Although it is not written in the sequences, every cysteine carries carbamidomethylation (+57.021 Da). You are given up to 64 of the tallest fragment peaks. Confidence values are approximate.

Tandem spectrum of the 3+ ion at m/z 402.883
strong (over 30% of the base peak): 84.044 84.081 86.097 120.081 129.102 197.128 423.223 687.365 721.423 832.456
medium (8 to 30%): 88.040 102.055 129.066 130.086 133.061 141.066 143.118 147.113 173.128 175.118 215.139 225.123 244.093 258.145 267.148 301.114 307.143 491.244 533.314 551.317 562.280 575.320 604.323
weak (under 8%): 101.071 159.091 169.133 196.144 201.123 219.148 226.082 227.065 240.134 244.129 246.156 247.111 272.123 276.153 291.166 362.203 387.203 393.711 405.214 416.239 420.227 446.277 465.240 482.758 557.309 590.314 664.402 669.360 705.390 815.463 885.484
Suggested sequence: ELDQGIKFEK (0.99)
PTMs: none
Calculated monoisotopic mass: 1205.6292 Da
Measured neutral mass: 1205.627 Da
Stretches of unproven order: E1-L2, D3-Q4
Assigned peaks:
* 84.04 = imm E-H2O
* 84.08 = imm K-NH3
* 86.10 = imm L/I
* 88.04 = imm D
* 101.07 = imm Q
* 102.06 = a1+
* 120.08 = imm F
* 129.10 = y1-H2O+
* 130.09 = y1-NH3+
* 147.11 = y1+
* 215.14 = a2+
* 225.12 = b2-H2O+
* 244.09 = internal DQ
* 258.15 = y2-H2O+
* 276.15 = y2+
* 301.11 = internal DQG
* 405.21 = y3-H2O+
* 416.24 = y7-H2O++
* 423.22 = y3+
* 446.28 = internal GIKF
* 482.76 = y8++
* 551.32 = y4+
* 664.40 = y5+
* 721.42 = y6+
* 832.46 = y7-NH3+
Apparently also in the isolation window: FFVKPVEASGK, charge 3, m/z 403.56; its peaks: y3+ 291.17, y4+ 362.20, y5+ 491.24, y6+ 590.31, y7+ 687.37, y8+ 815.46

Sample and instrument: The sample was taken from Schistosoma mansoni. Peptides were generated by digestion with trypsin. The experiment used Q Exactive HF as its mass spectrometer.